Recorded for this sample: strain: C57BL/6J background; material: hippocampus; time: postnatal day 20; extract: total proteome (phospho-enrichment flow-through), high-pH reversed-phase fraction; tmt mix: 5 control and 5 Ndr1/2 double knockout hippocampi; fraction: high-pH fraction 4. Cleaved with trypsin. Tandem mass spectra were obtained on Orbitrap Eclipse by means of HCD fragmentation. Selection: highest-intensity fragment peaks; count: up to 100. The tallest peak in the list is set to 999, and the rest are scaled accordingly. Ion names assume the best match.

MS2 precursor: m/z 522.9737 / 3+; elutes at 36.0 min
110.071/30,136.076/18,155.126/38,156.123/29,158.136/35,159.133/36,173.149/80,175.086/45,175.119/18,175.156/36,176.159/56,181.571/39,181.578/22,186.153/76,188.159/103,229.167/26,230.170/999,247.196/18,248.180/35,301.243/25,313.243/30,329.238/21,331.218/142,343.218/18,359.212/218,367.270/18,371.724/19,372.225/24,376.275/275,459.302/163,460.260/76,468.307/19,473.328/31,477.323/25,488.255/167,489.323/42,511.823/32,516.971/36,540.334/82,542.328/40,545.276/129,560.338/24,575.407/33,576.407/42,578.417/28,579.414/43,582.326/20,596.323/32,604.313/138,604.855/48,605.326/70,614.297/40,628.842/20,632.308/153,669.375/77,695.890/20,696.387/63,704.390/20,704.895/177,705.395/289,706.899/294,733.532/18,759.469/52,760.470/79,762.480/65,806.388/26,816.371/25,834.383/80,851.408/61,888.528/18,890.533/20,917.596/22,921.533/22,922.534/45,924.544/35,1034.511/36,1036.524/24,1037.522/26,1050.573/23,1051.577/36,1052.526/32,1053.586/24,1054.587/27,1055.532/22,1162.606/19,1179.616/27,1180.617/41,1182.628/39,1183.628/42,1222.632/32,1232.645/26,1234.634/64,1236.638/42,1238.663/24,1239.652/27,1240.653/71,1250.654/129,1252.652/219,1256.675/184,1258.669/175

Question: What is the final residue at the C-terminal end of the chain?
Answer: K, lysine.

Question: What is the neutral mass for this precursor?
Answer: In daltons, 1565.899, from (m/z − 1.00728) × 3.

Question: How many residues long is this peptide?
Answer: 7 residues.

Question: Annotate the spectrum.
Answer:
y_1+ +K[TMT6plex] 376.275
y_2+ +K[TMT6plex] 733.532
y_2++ 367.270
y_3++ +W[Oxidation] 468.307
y_4++ +S 511.823
y_5++ +G 540.334
y_6++ +E 604.855
b_1+ +[TMT6plex]-E 359.212
b_2+ +E 488.255
b_3+ +G 545.276
b_4+ +S 632.308
b_5+ +W[Oxidation] 834.383
b_6++ +K[TMT6plex] 596.323
y_3-H2O+ 917.596
b_4-H2O+ 614.297
b_5-H2O+ 816.371
a_1+ 331.218
a_2+ 460.260
a_4+ 604.313
a_5+ 806.388
precursor-H2O+++ 516.971
int GSW[Oxidation]K[TMT6plex] 704.390
cleaved tag 230.170

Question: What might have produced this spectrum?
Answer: [TMT6plex]-EEGSW[Oxidation]K[TMT6plex]K[TMT6plex] (prob. 0.90)

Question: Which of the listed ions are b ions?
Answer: b1, b2, b3, b4, b5 and b6.